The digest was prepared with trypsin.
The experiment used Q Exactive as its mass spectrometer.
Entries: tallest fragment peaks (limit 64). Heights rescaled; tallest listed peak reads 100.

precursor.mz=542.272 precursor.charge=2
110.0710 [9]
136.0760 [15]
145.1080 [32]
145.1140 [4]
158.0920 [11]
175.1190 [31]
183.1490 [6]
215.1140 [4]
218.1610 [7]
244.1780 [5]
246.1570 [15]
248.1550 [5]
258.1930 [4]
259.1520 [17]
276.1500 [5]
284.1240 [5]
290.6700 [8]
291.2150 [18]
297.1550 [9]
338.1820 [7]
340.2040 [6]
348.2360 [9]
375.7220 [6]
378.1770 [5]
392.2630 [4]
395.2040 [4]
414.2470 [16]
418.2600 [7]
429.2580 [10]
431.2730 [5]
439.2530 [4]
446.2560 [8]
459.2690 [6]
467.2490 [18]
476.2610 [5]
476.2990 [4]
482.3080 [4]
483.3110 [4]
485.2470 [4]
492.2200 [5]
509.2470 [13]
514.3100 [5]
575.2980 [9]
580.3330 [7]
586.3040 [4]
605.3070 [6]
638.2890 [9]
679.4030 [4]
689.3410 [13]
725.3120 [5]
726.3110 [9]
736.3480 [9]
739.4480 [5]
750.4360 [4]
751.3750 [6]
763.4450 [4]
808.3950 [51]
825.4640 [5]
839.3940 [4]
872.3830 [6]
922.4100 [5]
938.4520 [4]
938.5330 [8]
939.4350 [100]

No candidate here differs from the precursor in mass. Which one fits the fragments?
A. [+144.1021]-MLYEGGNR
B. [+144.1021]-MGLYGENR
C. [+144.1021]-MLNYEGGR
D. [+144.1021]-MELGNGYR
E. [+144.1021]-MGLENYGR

Choice E, [+144.1021]-MGLENYGR.

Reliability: very high, 99%
Fragment annotation: y1 +R = 175.1190, y3 +YG = 395.2040, y4 +N = 509.2470, y5 +E = 638.2890, y6 +L = 751.3750, y7 +G = 808.3950, b1 +[+144.1021]-M = 276.1500, b3 +GL = 446.2560, b4 +E = 575.2980, b5 +N = 689.3410, y1-NH3 = 158.0920, y2-NH3 = 215.1140, y3-NH3 = 378.1770, y4-NH3 = 492.2200, a1 = 248.1550, a3 = 418.2600, Y immonium = 136.0760, cleaved tag = 145.1080